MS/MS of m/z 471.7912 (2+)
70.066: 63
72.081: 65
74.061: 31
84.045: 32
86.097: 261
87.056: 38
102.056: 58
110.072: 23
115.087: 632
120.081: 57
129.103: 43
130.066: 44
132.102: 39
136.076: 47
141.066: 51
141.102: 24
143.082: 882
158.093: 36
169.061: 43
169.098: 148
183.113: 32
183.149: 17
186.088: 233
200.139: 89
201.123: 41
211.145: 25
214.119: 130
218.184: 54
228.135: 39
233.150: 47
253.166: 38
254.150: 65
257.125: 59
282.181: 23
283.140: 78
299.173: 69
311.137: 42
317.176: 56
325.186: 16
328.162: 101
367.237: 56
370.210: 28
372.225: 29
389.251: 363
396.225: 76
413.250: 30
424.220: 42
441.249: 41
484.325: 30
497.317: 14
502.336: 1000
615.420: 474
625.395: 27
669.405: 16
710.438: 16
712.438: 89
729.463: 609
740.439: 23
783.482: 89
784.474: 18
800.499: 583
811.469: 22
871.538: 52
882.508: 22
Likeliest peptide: AAANIIRTL - almost certain, 99%
Formula: C41H75N13O12 | Calculated mass: 941.5658 Da | Mass error: +2.2 ppm | Share of listed intensity explained: 82% | Backbone bonds with an ion: 8 of 8 | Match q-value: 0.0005 | Protein match: Ras-specific guanine nucleotide-releasing factor 1 (RASGRF1, Q13972) | Precursor neutral mass: 941.568 Da
Fragment ions: 74.061 imm T; 86.097 imm L/I; 87.056 imm N; 115.087 a2; 132.102 y1; 143.082 b2; 158.093 int(AN-CO); 186.088 int(AN); 200.139 int(NI-CO); 214.119 b3; 228.135 int(NI); 233.150 y2; 257.125 int(AAN); 299.173 int(ANI); 311.137 b4-NH3; 328.162 b4; 370.210 int(AANI); 372.225 y3-NH3; 389.251 y3; 413.250 a5; 424.220 b5-NH3; 441.249 b5; 484.325 y4-H2O; 497.317 int(NIIR); 502.336 y4; 615.420 y5; 710.438 b7; 712.438 y6-NH3; 729.463 y6; 783.482 y7-NH3; 800.499 y7; 871.538 y8

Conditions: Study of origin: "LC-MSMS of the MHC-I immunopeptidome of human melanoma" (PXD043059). Sample: Homo sapiens. Sample conditions: extract: MHC class I immunoprecipitated peptides. The peptides were analyzed without enzymatic digestion. Spectra from orbitrap.